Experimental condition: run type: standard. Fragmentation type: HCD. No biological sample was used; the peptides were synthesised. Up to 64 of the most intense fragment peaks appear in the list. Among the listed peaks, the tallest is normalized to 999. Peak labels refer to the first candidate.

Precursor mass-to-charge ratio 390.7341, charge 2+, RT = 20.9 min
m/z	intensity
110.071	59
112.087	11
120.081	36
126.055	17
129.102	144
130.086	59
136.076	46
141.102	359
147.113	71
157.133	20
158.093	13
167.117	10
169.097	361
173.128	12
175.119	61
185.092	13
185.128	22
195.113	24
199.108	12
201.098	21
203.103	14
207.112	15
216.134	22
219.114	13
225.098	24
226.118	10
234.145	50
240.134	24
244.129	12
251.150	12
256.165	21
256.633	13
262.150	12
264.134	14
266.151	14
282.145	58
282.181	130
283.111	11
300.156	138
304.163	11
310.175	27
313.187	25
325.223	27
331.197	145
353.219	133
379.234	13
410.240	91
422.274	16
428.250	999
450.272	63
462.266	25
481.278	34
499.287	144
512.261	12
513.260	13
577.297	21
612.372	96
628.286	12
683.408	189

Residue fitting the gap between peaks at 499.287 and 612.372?
They sit 113.085 apart, and that matches leucine or isoleucine (L/I) (residue mass 113.084).

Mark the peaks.
147.11 y1 +K, 234.15 y2 +S, 331.20 y3 +P, 428.25 y4 +P, 499.29 y5 +A, 612.37 y6 +L, 683.41 y7 +A, 169.10 b2 +PA, 282.18 b3 +L, 353.22 b4 +A, 450.27 b5 +P, 129.10 y1-H2O, 130.09 y1-NH3, 216.13 y2-H2O, 313.19 y3-H2O, 410.24 y4-H2O, 481.28 y5-H2O, 141.10 a2, 325.22 a4, 422.27 a5, 157.13 AL-CO internal, 167.12 PP-CO internal, 185.09 PS internal, 185.13 AL internal, 195.11 PP internal, 256.17 ALA internal, 264.13 PPS-H2O internal, 266.15 APP internal, 282.15 PPS internal, 379.23 LAPP internal

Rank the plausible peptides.
#1 PALAPPSK	confident

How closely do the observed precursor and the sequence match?
The mass error is -0.6 ppm, as the calculated m/z is 390.7343.

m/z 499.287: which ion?
Assignment for m/z 499.287: y5, i.e. the last 5 residues (APPSK), charge 1+.

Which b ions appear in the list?
b2, b3, b4 and b5.

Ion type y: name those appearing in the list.
y1, y2, y3, y4, y5, y6 and y7.